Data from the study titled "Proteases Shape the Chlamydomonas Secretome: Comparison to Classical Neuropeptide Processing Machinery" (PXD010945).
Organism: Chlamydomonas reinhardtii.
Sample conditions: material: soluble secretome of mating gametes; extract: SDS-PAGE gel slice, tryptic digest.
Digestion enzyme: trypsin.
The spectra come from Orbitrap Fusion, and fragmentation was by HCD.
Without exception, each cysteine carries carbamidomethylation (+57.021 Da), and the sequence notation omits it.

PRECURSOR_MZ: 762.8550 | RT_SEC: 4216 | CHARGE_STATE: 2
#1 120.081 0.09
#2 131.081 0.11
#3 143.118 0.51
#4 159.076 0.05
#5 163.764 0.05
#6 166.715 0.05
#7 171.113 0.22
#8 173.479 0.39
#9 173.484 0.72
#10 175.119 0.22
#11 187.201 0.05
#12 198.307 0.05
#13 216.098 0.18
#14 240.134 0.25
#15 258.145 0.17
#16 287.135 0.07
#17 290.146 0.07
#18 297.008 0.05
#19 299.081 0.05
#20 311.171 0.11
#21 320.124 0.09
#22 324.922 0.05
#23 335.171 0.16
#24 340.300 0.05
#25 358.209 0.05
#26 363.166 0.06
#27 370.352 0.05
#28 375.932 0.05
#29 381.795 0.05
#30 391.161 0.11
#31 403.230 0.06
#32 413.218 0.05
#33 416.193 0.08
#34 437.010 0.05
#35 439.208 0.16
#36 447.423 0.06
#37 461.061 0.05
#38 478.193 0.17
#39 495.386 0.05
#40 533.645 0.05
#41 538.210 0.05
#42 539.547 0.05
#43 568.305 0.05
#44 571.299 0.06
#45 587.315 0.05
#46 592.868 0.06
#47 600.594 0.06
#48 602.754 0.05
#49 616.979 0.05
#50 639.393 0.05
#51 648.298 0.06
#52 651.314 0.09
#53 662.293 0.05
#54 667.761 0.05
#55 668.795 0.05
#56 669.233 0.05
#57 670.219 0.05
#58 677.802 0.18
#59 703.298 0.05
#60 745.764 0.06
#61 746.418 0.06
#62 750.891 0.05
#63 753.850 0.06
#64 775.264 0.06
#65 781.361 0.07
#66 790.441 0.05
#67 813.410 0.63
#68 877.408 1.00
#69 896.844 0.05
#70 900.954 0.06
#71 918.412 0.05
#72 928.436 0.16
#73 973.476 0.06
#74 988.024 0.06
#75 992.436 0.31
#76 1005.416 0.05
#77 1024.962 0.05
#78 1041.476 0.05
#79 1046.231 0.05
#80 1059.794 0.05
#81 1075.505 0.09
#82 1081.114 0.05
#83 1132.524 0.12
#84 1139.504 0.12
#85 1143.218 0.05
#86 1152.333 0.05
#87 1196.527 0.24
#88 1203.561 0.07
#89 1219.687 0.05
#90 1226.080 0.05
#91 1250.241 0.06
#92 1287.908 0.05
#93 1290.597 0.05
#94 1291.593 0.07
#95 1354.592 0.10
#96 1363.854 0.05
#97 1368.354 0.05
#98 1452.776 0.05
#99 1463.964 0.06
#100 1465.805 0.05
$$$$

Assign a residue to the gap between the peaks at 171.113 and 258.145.
Peak-to-peak difference 87.032; matches serine (S), residue mass 87.032.

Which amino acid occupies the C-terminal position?
Arginine, i.e. R.

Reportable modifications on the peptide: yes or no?
Yes. Modification list: oxidation on M11.

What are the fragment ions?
{"y_1+": 175.119, "y_2+": 290.146, "y_3+": 403.230, "y_5+": 651.314, "y_7+": 877.408, "y_7++": 439.208, "y_8+": 992.436, "y_9+": 1139.504, "y_10+": 1196.527, "y_12+": 1354.592, "y_12++": 677.802, "b_2+": 171.113, "b_3+": 258.145, "b_7+": 648.298, "y_5-CH4SO+": 587.315, "y_7-CH4SO+": 813.410, "y_8-CH4SO+": 928.436, "y_9-CH4SO+": 1075.505, "y_10-CH4SO+": 1132.524, "y_11-CH4SO+": 1203.561, "y_12-CH4SO+": 1290.597, "y_12-H2O++": 668.795, "b_3-H2O+": 240.134, "b_4-H2O+": 311.171, "a_2+": 143.118, "parent-H2O++": 753.850, "int(SAG)": 216.098, "int(GFD)": 320.124, "int(SAGF)": 363.166, "int(AGFD)": 391.161, "int(PETM[+15.9949]LD)": 703.298, "immonium F": 120.081, "y_12-CH4SO+ 13C": 1291.593}

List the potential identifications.
AVSAGFDPETM[+15.9949]LDR (99%)

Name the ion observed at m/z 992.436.
The identity of the m/z 992.436 peak is y_8+: the last 8 residues (DPETMLDR), charge 1+.

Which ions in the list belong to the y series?
y1, y2, y3, y5, y7, y8, y9, y10 and y12.

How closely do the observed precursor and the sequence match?
Expected m/z 762.8536; deviation +1.9 ppm.